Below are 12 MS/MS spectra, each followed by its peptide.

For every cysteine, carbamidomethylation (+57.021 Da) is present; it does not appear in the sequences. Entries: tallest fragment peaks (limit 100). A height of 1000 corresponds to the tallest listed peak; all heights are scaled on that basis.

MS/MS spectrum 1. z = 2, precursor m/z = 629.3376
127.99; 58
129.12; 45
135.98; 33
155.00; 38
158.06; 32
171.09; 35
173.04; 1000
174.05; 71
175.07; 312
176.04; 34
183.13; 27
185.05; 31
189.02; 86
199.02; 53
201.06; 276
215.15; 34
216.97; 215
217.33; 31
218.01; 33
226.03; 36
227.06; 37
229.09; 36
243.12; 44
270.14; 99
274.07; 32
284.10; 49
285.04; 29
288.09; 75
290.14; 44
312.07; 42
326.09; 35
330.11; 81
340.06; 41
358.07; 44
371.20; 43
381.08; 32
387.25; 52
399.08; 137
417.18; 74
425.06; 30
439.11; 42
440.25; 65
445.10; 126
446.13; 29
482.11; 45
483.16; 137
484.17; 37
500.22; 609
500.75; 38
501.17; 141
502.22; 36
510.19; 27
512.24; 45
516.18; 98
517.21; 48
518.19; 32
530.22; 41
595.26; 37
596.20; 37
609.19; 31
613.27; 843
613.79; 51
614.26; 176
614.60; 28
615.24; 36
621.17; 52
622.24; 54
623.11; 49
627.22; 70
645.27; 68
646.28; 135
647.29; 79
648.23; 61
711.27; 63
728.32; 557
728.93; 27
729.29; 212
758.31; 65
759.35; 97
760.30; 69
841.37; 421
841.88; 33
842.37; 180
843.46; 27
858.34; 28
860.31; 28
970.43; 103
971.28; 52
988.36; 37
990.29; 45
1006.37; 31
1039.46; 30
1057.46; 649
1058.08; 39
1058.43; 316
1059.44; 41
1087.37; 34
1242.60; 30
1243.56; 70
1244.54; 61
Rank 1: SISELDIPLDR
Conf.: firm, 99%
Runners-up: none found
Elemental formula: C54H92N14O20
Backbone bonds with an ion: 8 of 10
Assigned peaks:
173.04: a2
613.27: y5
1057.46: y9
500.22: y4
728.32: y6
841.37: y7
175.07: y1
201.06: b2
483.16: y4-NH3
399.08: b4-H2O
970.43: y8
270.14: b3-H2O
288.09: b3
417.18: b4
627.22: b6-H2O
645.27: b6
758.31: b7
711.27: y6-NH3
971.28: y8 M+1
512.24: b5-H2O
290.14: y2
530.22: b5
484.17: y4-NH3 M+1
595.26: y5-H2O
158.06: y1-NH3
1039.46: y9-H2O
183.13: b2-H2O

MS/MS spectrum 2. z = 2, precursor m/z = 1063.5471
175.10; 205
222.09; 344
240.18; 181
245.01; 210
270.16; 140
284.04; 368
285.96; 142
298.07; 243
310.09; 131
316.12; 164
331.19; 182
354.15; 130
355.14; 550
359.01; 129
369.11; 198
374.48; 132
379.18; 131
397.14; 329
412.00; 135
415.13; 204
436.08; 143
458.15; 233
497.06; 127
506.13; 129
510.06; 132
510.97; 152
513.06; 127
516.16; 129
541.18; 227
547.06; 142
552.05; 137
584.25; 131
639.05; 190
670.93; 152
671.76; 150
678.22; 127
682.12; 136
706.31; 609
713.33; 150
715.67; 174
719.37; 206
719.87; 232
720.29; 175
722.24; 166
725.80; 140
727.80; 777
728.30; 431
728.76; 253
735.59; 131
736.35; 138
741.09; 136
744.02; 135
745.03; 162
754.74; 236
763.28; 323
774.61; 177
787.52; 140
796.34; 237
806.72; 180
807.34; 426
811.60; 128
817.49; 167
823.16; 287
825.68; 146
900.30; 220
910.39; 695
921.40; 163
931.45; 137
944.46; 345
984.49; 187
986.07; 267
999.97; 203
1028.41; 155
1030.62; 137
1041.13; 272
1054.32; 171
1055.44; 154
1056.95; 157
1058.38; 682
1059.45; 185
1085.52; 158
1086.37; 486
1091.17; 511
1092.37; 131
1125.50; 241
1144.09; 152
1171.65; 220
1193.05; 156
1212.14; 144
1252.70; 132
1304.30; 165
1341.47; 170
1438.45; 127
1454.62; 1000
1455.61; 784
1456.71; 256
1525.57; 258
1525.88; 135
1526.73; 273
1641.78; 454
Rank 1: DGISLDAPGEINHTGTLIFR
Conf.: good, 90%
Runners-up: none found
Elemental formula: C93H148N26O31
Backbone bonds with an ion: 9 of 19
Assigned peaks:
1454.62: y13
1455.61: y13 M+1
727.80: y13 2+
1058.38: y9
706.31: y6
807.34: y7
944.46: y8
763.28: y14 2+
1525.57: y14
458.15: a5
1171.65: y10
175.10: y1
1059.45: y9 M+1
1054.32: parent-H2O 2+
285.96: b3

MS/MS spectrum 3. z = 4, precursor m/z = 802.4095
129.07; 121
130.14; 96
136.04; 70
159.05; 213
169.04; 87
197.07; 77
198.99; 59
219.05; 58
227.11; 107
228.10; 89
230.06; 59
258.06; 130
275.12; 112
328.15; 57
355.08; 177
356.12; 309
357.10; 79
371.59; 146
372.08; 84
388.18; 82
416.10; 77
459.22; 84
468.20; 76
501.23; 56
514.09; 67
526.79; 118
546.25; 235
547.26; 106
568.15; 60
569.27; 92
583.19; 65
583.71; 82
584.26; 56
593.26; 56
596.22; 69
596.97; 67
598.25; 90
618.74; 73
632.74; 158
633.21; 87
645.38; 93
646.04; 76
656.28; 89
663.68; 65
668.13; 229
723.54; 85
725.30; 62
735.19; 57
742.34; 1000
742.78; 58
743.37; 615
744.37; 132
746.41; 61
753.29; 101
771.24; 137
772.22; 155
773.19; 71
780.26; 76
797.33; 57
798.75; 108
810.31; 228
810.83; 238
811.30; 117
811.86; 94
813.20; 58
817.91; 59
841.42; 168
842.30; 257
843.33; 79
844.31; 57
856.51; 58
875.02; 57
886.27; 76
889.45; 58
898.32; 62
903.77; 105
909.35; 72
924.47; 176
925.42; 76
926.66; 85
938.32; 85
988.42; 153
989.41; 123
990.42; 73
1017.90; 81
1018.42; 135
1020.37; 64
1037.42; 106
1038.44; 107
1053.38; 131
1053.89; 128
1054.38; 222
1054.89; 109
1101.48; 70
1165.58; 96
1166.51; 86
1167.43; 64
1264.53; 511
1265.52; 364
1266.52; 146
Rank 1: VKQELMEHGLVPEEWGGDAIM[Oxidation]VPVSAIQK
Conf.: firm, 99%
Runners-up: none found
Elemental formula: C142H228N36O44S2
Backbone bonds with an ion: 16 of 28
Assigned peaks:
742.34: y7
1264.53: b11
1265.52: b11 M+1
356.12: b3
810.83: b14 2+
546.25: y5
159.05: imm(W)
841.42: y8
632.74: b11 2+
988.42: y9
371.59: y7 2+
1018.42: b18 2+
1053.38: b19 2+
258.06: y2-NH3
989.41: y9 M+1
526.79: b9 2+
275.12: y2
547.26: y5 M+1
1165.58: b10
645.38: y6
598.25: b5
1166.51: b10 M+1
459.22: y4
388.18: y3
357.10: b3 M+1
468.20: b4-NH3
583.19: b10 2+
725.30: y7-NH3
230.06: y4 2+
328.15: a3

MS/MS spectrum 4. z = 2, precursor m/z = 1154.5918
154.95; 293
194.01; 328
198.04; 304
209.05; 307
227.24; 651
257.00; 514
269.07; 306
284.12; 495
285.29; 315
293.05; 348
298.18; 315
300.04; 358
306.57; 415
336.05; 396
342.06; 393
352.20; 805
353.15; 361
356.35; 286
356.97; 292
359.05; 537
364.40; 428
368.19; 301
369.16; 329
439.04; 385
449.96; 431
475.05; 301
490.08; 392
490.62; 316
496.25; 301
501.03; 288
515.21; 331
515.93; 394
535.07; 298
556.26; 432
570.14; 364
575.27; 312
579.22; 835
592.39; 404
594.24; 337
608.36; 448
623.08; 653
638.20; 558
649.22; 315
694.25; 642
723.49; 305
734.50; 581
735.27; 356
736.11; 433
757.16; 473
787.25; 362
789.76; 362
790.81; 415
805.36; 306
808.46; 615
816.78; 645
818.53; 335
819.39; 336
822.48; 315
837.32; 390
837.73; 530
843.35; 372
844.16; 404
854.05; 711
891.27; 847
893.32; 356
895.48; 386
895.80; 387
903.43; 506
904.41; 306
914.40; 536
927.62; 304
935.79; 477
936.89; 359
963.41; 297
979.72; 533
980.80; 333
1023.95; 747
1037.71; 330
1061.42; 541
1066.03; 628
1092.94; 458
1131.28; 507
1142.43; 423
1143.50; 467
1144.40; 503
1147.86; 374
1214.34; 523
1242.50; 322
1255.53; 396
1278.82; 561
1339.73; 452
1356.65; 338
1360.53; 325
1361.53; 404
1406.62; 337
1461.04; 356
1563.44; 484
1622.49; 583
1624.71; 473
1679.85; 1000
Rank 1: AGQWLLQQQILDYGDWVFK
Conf.: good, 90%
Runners-up: none found
Elemental formula: C110H158N26O29
Backbone bonds with an ion: 7 of 18
Assigned peaks:
579.22: y4
694.25: y5
914.40: y7
257.00: b3
556.26: b5
1142.43: y9
1255.53: y10

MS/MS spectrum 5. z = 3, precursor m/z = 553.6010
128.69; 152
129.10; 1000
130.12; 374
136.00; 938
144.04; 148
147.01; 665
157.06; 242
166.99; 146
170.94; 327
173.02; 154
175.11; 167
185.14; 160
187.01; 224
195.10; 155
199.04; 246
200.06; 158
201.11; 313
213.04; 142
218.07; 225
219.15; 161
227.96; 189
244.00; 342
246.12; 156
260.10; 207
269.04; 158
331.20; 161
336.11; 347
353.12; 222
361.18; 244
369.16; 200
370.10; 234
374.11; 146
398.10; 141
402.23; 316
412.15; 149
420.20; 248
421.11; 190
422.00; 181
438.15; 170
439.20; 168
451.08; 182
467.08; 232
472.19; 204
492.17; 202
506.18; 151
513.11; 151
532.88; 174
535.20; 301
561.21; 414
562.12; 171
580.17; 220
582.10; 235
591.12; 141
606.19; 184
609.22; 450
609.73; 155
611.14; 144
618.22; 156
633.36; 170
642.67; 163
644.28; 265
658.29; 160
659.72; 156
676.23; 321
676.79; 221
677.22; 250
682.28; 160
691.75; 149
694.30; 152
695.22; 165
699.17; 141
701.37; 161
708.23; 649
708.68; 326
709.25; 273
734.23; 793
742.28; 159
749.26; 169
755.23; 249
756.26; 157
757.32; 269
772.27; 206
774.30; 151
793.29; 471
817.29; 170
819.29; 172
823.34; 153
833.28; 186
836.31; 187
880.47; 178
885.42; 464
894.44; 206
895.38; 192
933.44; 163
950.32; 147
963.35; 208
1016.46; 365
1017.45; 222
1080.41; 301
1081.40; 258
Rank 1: GADPTHMIQM[Oxidation]AETLK
Conf.: good, 95%
Runners-up: none found
Elemental formula: C69H115N19O24S2
Backbone bonds with an ion: 10 of 14
Assigned peaks:
129.10: b2 or y1-H2O
147.01: y1
708.23: y6
609.22: y10 2+
561.21: y5
244.00: b3
708.68: y12 2+
1080.41: y9
1081.40: y9 M+1
361.18: y3
260.10: y2
472.19: y4-H2O
836.31: y7
562.12: y5 M+1
659.72: y11 2+
823.34: b8
412.15: b8 2+

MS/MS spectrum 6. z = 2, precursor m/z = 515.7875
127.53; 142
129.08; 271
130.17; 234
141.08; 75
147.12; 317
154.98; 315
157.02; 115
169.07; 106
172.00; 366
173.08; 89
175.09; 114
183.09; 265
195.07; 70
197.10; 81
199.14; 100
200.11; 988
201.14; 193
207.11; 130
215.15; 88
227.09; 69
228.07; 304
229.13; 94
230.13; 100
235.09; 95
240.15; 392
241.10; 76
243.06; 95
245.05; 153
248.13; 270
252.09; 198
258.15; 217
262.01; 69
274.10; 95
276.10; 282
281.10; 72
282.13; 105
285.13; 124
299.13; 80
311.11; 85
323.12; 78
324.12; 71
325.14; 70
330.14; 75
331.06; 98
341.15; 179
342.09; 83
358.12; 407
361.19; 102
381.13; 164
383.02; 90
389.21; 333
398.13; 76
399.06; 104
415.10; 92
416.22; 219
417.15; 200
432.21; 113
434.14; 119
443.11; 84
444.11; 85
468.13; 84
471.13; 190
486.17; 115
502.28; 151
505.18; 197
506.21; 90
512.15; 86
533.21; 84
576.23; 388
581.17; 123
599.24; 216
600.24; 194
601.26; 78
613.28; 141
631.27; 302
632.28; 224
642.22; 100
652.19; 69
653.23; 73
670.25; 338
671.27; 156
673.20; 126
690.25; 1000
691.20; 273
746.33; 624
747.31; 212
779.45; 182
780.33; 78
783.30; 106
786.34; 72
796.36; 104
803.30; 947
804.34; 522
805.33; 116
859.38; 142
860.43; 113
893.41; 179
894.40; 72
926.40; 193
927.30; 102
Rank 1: HNFSLALTK
Conf.: firm, 99%
Runners-up: none found
Elemental formula: C47H75N13O13
Backbone bonds with an ion: 8 of 8
Assigned peaks:
670.25: b6
147.12: y1
129.08: y1-H2O
248.13: y2
599.24: b5
252.09: b2
779.45: y7
893.41: y8
381.13: b3-H2O
671.27: b6 M+1
486.17: b4
432.21: y4
783.30: b7
399.06: b3
361.19: y3
230.13: y2-H2O
468.13: b4-H2O
780.33: y7 M+1
653.23: b6-NH3
894.40: y8 M+1
652.19: b6-H2O

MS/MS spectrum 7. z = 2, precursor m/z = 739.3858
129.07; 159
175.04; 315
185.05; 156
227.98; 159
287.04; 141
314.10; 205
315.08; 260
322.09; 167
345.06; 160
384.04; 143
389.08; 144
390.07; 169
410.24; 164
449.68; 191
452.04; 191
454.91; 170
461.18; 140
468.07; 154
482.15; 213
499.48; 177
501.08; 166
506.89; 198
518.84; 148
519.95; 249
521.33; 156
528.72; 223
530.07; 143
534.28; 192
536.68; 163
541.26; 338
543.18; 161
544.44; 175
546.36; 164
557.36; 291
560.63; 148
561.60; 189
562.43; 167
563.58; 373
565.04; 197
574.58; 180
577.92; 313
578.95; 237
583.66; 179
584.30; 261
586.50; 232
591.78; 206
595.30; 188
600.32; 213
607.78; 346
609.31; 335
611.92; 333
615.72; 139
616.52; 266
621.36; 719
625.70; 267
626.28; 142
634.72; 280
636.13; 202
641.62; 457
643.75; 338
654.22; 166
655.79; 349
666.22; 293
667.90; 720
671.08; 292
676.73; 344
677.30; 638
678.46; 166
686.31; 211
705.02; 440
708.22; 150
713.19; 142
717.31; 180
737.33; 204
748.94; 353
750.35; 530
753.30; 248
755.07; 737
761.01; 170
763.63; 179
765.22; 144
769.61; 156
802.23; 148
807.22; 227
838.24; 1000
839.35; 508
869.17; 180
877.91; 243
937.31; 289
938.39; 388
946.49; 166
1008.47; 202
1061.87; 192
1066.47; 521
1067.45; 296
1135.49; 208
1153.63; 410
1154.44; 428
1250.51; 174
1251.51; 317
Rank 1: GVAPSEVTTGQIYR
Conf.: firm, 99%
Runners-up: none found
Elemental formula: C64H104N18O22
Backbone bonds with an ion: 8 of 13
Assigned peaks:
838.24: y7
1066.47: y9
839.35: y7 M+1
1153.63: y10
541.26: b6
175.04: y1
1067.45: y9 M+1
937.31: y8
737.33: y6
636.13: y5
1250.51: y11
227.98: b3
129.07: a2

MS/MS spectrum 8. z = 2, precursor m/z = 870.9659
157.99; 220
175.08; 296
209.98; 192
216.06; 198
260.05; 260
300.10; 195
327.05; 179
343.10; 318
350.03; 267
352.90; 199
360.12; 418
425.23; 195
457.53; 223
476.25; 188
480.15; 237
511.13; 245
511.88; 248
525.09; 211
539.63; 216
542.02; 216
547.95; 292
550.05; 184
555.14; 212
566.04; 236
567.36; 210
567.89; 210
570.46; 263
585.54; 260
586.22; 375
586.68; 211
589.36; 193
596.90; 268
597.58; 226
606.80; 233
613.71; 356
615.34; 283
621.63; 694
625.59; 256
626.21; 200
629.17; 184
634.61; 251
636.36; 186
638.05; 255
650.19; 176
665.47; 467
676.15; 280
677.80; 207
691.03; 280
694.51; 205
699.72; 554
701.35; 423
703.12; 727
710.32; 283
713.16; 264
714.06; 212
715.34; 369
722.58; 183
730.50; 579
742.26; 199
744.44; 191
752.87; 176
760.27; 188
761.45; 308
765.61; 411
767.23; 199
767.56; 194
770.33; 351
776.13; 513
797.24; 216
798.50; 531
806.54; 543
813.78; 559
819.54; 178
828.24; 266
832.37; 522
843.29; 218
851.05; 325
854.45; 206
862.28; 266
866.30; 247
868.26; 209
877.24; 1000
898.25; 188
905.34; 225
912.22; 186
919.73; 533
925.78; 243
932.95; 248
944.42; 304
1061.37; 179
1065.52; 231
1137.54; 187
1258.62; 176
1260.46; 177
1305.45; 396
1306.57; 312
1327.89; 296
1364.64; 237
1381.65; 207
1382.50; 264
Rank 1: RVEISPDVLKEDANR
Conf.: good, 85%
Runners-up: another sequence or form - speculative, 15%
Elemental formula: C73H125N23O26
Backbone bonds with an ion: 4 of 14
Assigned peaks:
665.47: b6-NH3
360.12: y3
944.42: y8
175.08: y1
862.28: parent-H2O 2+
480.15: b4-H2O
1364.64: b12-NH3
797.24: b7
567.36: b5-H2O
1381.65: b12
1137.54: b10

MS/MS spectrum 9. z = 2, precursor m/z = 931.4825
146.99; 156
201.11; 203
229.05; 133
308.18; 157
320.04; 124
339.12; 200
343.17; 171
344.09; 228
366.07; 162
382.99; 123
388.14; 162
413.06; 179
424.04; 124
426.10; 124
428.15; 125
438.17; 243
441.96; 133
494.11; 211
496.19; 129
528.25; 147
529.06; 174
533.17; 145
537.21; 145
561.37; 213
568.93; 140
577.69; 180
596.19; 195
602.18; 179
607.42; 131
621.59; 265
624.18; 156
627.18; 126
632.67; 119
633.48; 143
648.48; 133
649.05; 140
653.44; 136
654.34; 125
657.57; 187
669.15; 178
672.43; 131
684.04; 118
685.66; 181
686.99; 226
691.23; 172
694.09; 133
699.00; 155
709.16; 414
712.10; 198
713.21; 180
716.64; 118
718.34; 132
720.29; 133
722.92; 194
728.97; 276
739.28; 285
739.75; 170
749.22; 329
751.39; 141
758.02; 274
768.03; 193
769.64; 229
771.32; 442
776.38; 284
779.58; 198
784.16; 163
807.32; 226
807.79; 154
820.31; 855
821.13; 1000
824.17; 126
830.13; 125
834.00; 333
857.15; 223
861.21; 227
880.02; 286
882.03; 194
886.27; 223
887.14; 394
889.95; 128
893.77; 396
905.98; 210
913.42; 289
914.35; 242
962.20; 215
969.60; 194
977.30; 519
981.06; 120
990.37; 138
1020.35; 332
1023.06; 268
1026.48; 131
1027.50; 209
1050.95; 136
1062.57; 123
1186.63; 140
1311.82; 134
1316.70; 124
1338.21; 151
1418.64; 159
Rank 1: TTNASALILPM[Oxidation]DETLQK
Conf.: good, 90%
Runners-up: none found
Elemental formula: C79H136N20O29S
Backbone bonds with an ion: 3 of 16
Assigned peaks:
977.30: y8
388.14: b4 or y3
146.99: y1
528.25: b6-H2O
1186.63: y10-NH3
1316.70: y11

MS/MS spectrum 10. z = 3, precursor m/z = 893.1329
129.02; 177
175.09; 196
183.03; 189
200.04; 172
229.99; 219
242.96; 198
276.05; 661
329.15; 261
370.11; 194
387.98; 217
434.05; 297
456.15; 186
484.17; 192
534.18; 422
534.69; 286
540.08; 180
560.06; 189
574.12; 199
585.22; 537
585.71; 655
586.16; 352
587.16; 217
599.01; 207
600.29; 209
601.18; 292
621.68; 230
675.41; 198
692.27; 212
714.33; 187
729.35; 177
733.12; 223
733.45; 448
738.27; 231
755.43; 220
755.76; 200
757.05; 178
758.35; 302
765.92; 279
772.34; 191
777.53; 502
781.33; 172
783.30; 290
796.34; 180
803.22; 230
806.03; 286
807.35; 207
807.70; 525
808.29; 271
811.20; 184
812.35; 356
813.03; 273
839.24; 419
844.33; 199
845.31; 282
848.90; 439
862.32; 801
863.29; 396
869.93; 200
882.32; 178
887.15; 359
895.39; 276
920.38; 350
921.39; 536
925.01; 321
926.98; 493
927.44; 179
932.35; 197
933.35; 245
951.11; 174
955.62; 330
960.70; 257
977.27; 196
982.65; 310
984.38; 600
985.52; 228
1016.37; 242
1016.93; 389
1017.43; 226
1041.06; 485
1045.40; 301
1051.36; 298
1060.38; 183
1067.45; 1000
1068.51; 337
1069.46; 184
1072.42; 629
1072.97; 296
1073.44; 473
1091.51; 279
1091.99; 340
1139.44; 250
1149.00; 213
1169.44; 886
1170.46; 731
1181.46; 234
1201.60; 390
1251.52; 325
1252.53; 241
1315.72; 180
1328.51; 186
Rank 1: VGVEHGDILFIAVGTPPLPTGESDTR
Conf.: good, 90%
Runners-up: none found
Elemental formula: C119H189N31O39
Backbone bonds with an ion: 9 of 25
Assigned peaks:
1067.45: b10
1169.44: y11
862.32: y8
1170.46: y11 M+1
276.05: y2
1072.42: y10
585.22: y11 2+
534.18: b10 2+
863.29: y8 M+1
1201.60: b24 2+
887.15: parent-H2O 3+
920.38: b9
1068.51: b10 M+1
1251.52: b12
806.03: y16 2+
845.31: y8-NH3
1091.51: b22-H2O 2+
1252.53: b12 M+1
807.35: b8
844.33: y8-H2O
175.09: y1
129.02: a2

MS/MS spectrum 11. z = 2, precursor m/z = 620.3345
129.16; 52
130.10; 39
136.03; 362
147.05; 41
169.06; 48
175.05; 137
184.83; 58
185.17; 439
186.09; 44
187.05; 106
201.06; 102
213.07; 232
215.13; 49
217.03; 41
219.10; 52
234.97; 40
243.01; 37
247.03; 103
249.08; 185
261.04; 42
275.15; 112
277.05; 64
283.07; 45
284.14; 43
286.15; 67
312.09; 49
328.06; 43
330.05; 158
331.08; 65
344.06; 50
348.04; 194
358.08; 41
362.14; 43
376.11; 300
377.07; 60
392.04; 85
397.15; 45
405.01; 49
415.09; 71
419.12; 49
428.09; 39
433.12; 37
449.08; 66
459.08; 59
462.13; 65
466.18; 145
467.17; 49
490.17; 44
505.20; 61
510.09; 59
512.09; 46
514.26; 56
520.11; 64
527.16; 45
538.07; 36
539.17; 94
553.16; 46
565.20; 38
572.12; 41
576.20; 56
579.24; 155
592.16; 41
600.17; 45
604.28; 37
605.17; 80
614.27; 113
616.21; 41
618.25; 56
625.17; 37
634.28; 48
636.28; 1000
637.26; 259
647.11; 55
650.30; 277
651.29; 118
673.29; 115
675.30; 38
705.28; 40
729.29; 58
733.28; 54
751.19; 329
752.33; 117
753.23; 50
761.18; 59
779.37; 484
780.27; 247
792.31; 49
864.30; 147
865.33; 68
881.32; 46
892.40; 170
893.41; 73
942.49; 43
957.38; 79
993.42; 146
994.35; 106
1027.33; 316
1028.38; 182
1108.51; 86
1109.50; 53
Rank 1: LVYLDPYTGAK
Conf.: firm, 99%
Runners-up: none found
Elemental formula: C59H90N12O17
Backbone bonds with an ion: 6 of 10
Assigned peaks:
636.28: y6
185.17: a2
136.03: imm(Y)
751.19: y7
1027.33: y9
376.11: y4 or b3
637.26: y6 M+1
213.07: b2
348.04: a3
1028.38: y9 M+1
864.30: y8 or b7
752.33: y7 M+1
673.29: a6
275.15: y3
201.06: y2-NH3
539.17: y5
1108.51: y10-H2O
576.20: a5
618.25: y6-H2O
733.28: y7-H2O
147.05: y1
604.28: b5

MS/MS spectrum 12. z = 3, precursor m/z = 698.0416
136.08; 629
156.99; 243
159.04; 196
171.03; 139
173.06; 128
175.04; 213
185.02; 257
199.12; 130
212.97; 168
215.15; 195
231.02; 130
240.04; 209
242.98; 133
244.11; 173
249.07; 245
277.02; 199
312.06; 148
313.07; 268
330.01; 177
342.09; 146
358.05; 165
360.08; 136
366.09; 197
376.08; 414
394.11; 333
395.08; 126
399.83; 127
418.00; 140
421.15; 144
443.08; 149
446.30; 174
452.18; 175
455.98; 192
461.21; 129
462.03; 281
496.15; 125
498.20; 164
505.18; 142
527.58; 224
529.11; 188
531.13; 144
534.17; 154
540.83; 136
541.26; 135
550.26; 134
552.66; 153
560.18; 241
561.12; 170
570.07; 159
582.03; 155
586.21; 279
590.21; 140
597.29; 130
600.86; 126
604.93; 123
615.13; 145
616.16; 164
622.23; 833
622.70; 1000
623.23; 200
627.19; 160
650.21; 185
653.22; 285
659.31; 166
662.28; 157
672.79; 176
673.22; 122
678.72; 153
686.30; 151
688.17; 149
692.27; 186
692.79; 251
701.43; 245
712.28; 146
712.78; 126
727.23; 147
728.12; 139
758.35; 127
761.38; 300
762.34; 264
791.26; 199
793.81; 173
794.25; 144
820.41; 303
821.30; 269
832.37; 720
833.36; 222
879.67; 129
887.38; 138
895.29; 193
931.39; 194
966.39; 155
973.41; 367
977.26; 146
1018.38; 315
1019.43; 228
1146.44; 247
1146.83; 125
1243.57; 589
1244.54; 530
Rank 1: ETYLALGTPGASVAAGVQKMK
Conf.: firm, 99%
Runners-up: none found
Elemental formula: C92H154N24O29S
Backbone bonds with an ion: 12 of 20
Assigned peaks:
622.70: y13 2+
832.37: y8
136.08: imm(Y)
1243.57: y13
1244.54: y13 M+1
376.08: b3-H2O
973.41: b20 2+
394.11: b3
1018.38: y10
761.38: y7
701.43: y15 2+
560.18: b5-H2O
1019.43: y10 M+1
833.36: y8 M+1
366.09: a3
931.39: y9 or y19 2+
672.79: y14 2+
793.81: y17 2+
212.97: b2-H2O
534.17: y4
231.02: b2
758.35: y16 2+
395.08: b3 M+1

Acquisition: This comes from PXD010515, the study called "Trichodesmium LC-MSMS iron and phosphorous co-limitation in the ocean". The sample analysed here came from Trichodesmium erythraeum IMS101. Experimental condition: strain: IMS101. Proteins were digested with trypsin. MS used: Orbitrap Fusion. The fragment scans are low resolution (about ±0.5 m/z).